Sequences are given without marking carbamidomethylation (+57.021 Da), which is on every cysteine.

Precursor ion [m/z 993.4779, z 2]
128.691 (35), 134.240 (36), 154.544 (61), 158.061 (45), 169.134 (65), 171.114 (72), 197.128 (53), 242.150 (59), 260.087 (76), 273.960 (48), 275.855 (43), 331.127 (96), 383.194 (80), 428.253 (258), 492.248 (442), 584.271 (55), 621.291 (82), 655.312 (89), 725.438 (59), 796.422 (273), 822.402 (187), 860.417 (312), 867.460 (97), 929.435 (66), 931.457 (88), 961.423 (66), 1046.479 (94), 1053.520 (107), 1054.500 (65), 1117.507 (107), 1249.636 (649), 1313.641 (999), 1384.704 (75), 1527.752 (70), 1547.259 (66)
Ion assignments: y4 = 492.248 | y5 +E = 621.291 | y8 +PAA = 860.417 | y9 +A = 931.457 | y10 +D = 1046.479 | y11 +A = 1117.507 | y13 +PV = 1313.641 | b2 +GL = 171.114 | b3 +A = 242.150 | y4-CH4SO = 428.253 | y8-CH4SO = 796.422 | y9-CH4SO = 867.460 | y11-CH4SO = 1053.520 | y13-CH4SO = 1249.636 | b7-H2O = 584.271 | b8-H2O = 655.312 | PV-CO internal = 169.134 | PV internal = 197.128 | SGD internal = 260.087 | ASGD internal = 331.127 | PVAD internal = 383.194
Peptide matches:
- GLASGDTAPVADAPAAEPTM(ox)K, probability 0.90
- GLASGDTAPVADAPAAEP(ox)TMK, probability 0.05
The peaks do not settle the modification site.
Calculated mass: 1984.9412 Da
Error: +0.0 ppm
Intensity explained: 82%
Bonds covered: 9 of 20
Protein match: Reticulon-like protein (LOC113497813, A0A7E5VYE6)
Location: 10-30
Protein's organism: Trichoplusia ni
Measured neutral mass: 1984.941 Da
Specificity: one end was not made by the enzyme

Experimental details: The study's record names Spodoptera frugiperda and Trichoplusia ni. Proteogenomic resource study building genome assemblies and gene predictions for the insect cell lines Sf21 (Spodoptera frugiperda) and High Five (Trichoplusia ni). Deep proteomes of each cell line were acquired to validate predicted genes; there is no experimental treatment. The protein sample was treated with trypsin for digestion. Peaks come from MaxQuant's processed lists, in which most multiply charged fragments are given as 1+.